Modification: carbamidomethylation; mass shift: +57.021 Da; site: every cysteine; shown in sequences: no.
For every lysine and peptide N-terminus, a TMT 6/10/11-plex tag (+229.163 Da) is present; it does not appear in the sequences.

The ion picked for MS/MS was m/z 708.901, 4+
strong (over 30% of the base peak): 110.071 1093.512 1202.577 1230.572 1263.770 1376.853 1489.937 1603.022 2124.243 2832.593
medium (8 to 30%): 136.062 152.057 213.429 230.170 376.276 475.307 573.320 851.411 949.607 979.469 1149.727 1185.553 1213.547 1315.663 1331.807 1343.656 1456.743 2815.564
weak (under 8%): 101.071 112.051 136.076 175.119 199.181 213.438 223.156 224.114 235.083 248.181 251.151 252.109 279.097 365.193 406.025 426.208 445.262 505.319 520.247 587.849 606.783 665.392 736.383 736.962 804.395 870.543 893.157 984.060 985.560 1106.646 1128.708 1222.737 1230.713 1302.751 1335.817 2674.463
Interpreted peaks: 376.276 (y1), 505.319 (y2), 949.607 (y4), 475.307 (y4++), 1149.727 (y6), 1263.770 (y7), 1376.853 (y8), 1489.937 (y9), 1603.022 (y10), 870.543 (y11++), 445.262 (b3), 573.320 (b4), 736.383 (b5), 851.411 (b6), 979.469 (b7), 1093.512 (b8), 1230.572 (b9), 1343.656 (b10), 1456.743 (b11), 736.962 (y9-NH3++), 1213.547 (b9-NH3), 606.783 (b9-H2O++), 1202.577 (a9), 1315.663 (a10), 2832.593 (p), 223.156 (internal HI-CO), 224.114 (internal NH-CO), 251.151 (internal HI), 252.109 (internal NH), 279.097 (internal YD), 365.193 (internal NHI), 101.071 (immonium Q), 110.071 (immonium H), 136.076 (immonium Y), 230.170 (intact tag)
Peptide: GGTQYDQNHIILNTVSKEK
P(correct): 99%
Lower-ranked matches: nothing close
PTMs: only the fixed ones; Calculated mass: 2831.5750 Da; Share of listed intensity explained: 77%; Cleavages seen: 14 of 18; Taxon: Homo sapiens; Order not fixed by the main ion series: G1-T3, T14-V15, S16-K17

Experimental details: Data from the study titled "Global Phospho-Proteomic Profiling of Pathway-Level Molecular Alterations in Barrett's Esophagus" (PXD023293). This sample is of Homo sapiens origin. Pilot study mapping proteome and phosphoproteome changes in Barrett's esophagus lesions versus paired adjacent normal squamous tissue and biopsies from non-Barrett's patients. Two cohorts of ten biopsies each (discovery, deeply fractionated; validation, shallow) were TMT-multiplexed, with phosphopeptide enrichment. Recorded for this sample: material: esophageal biopsy; multiplexed: Barrett's esophagus, paired adjacent normal and non-Barrett's control biopsies. Digest: trypsin. For these measurements the instrument was Q Exactive HF-X. Fragments with a clear isotope pattern were recalculated as singly charged ions.